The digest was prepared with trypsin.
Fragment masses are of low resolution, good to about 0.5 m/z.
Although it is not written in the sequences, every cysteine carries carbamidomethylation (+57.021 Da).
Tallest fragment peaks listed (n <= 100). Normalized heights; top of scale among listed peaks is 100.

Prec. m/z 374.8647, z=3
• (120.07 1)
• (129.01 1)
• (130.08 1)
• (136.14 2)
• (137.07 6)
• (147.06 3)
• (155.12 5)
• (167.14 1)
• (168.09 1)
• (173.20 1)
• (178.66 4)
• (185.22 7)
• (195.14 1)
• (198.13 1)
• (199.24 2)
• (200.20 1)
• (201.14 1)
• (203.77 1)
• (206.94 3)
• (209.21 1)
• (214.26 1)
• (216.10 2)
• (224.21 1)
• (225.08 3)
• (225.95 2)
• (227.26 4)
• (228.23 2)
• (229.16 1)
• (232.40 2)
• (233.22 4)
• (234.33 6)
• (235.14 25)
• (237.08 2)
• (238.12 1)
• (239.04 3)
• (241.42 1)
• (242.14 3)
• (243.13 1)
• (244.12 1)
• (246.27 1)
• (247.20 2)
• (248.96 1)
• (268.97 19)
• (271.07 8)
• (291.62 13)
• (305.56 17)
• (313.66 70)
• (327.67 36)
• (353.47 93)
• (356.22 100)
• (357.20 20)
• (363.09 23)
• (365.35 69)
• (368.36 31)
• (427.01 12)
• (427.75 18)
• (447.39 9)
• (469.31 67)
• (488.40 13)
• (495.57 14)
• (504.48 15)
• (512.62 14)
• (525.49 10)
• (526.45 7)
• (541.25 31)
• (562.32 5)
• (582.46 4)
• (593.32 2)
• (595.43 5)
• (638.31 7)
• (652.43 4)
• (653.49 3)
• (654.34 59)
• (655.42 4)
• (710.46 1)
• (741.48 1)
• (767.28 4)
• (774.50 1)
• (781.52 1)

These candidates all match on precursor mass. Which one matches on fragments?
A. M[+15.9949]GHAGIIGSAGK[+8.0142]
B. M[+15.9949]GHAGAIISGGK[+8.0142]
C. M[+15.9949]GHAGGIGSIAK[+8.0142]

Selected: B, M[+15.9949]GHAGAIISGGK[+8.0142]. Matched b and y ion counts: 12 for A, 19 for B and 10 for C.

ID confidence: 98%
What each peak is: 155.12 [y1], 178.66 [y4++], 235.14 [y5++], 271.07 [b6++], 291.62 [y6++], 327.67 [b7++ or y7++], 356.22 [y4], 357.20 [y4 13C], 427.75 [b9++], 447.39 [b10-H2O++], 469.31 [y5], 488.40 [y11++], 541.25 [b6], 582.46 [y6], 654.34 [b7], 655.42 [b7 13C], 767.28 [b8]